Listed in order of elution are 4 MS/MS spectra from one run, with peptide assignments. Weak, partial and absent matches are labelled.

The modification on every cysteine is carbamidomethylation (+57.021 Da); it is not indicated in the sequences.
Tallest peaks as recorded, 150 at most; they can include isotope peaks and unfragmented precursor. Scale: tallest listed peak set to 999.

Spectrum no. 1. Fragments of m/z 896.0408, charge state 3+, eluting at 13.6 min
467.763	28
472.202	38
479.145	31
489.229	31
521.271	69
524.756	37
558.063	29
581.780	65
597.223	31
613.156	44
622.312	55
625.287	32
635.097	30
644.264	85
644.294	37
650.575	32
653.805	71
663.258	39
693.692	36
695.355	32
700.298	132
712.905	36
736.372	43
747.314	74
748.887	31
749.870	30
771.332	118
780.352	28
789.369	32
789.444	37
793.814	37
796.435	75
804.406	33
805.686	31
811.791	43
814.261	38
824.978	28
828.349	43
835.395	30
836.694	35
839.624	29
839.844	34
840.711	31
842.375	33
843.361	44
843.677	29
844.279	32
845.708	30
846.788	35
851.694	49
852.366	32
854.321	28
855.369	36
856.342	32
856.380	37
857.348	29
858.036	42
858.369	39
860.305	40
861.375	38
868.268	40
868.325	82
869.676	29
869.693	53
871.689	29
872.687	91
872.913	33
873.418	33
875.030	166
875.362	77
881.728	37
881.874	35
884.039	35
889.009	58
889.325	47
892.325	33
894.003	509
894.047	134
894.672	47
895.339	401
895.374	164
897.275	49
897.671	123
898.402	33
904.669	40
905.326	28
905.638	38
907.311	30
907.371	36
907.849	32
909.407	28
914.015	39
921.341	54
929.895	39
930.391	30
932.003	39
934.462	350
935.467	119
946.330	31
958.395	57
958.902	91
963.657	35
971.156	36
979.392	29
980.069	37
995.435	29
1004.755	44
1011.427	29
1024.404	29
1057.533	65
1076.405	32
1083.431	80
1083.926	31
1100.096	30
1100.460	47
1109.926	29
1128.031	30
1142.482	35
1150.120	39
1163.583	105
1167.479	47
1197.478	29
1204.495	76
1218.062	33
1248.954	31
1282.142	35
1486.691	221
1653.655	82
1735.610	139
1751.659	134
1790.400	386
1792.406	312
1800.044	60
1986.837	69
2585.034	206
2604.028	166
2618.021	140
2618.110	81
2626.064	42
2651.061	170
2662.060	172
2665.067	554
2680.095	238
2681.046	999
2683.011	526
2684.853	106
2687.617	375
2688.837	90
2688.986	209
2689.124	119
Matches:
1) ASPSENNAGGGS(ph)PSSGSGGNPTNTSGTTR (medium, 65%)
2) ASPSENNAGGGSPS(ph)SGSGGNPTNTSGTTR (very low, 15%)
3) ASPSENNAGGGSPSSGS(ph)GGNPTNTSGTTR (very low, 5%)
4) ASPSENNAGGGSPSS(ph)GSGGNPTNTSGTTR (very low, 5%)
The site of the modification is ambiguous.
Labelled peaks under the best match: 472.202 is b5; 521.271 is y5; 524.756 is y10^2; 581.780 is y12^2; 622.312 is y6; 625.287 is y13^2; 653.805 is y14^2; 700.298 is b7; 736.372 is y7; 771.332 is b8; 780.352 is y17-18^2; 789.369 is y17^2; 828.349 is b9; 909.407 is y21-98^2; 929.895 is y20^2; 930.391 is y20^2+i; 934.462 is y9; 935.467 is y9+i; 958.395 is y21^2; 958.902 is y21^2+i; 1011.427 is b12-98; 1735.610 is b20-17; 1986.837 is y22

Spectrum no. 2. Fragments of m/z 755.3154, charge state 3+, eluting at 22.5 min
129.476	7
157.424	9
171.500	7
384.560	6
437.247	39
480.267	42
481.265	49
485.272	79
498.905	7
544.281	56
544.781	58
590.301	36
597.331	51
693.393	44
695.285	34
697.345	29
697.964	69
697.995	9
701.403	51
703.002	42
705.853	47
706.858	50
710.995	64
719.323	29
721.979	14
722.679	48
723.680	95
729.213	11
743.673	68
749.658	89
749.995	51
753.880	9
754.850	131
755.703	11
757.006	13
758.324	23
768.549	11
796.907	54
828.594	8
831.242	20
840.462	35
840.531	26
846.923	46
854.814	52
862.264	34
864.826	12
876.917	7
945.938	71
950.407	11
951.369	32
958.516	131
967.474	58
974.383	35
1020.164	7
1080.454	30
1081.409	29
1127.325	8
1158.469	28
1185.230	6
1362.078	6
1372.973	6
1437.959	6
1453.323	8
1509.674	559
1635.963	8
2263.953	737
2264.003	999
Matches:
1) (ac)-MDHTEGS(ph)PAEEPPAHAPSPGK (low, 50%)
2) (ac)-MDHT(ph)EGSPAEEPPAHAPSPGK (very low, 10%)
The site of the modification is ambiguous.
Labelled peaks under the best match: 485.272 is y5; 544.281 is y11^2; 544.781 is y11^2+i; 854.814 is b15^2; 958.516 is y10

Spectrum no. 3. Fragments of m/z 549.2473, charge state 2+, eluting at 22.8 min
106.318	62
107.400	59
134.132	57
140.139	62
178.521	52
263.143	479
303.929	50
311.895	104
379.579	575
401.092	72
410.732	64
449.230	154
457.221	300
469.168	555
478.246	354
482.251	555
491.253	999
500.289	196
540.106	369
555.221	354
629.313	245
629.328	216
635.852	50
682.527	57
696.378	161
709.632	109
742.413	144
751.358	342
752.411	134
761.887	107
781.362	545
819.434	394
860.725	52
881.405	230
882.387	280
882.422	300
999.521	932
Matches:
1) S(ph)TSLEPVER (low, 55%)
2) ST(ph)SLEPVER (very low, 20%)
3) STS(ph)LEPVER (very low, 10%)
The site of the modification is ambiguous.
Labelled peaks under the best match: 469.168 is b4; 500.289 is y4; 629.328 is y5; 742.413 is y6

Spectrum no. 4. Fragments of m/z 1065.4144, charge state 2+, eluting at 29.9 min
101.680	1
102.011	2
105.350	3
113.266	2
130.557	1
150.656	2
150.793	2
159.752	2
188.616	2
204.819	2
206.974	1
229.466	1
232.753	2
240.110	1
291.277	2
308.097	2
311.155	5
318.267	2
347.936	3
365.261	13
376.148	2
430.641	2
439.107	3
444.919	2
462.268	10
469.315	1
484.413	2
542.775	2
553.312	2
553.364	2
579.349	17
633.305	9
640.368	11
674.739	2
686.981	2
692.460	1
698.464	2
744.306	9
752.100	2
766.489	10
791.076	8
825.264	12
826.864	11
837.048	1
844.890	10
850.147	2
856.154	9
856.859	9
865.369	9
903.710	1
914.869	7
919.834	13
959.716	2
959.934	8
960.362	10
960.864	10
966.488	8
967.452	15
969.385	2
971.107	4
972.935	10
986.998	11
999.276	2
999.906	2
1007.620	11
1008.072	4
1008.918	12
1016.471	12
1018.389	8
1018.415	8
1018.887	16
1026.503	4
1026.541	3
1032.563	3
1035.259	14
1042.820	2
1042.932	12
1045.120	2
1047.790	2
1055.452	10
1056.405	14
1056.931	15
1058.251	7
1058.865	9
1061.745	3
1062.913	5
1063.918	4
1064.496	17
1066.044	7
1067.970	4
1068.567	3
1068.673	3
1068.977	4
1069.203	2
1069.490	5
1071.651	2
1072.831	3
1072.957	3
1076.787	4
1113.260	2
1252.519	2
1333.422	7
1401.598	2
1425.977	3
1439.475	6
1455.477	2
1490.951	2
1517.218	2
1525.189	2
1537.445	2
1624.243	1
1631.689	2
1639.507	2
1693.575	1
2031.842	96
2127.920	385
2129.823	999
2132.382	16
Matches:
1) YSEPRPWS(ph)STDS(ph)DSSLR (very low, 5%)
2) YSEPRPWSS(ph)TDS(ph)DSSLR (very low, 5%)
3) YSEPRPWS(ph)STDSDS(ph)SLR (very low, 5%)
4) YSEPRPWSS(ph)TDSDS(ph)SLR (very low, 5%)
The site of the modification is ambiguous.
Labelled peaks under the best match: 462.268 is y4; 633.305 is b5; 744.306 is y6; 826.864 is y14-98^2; 960.362 is y8; 1056.405 is parent-18^2; 2129.823 is parent

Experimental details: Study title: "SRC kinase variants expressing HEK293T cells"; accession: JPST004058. The material is from Homo sapiens. Digestion: trypsin.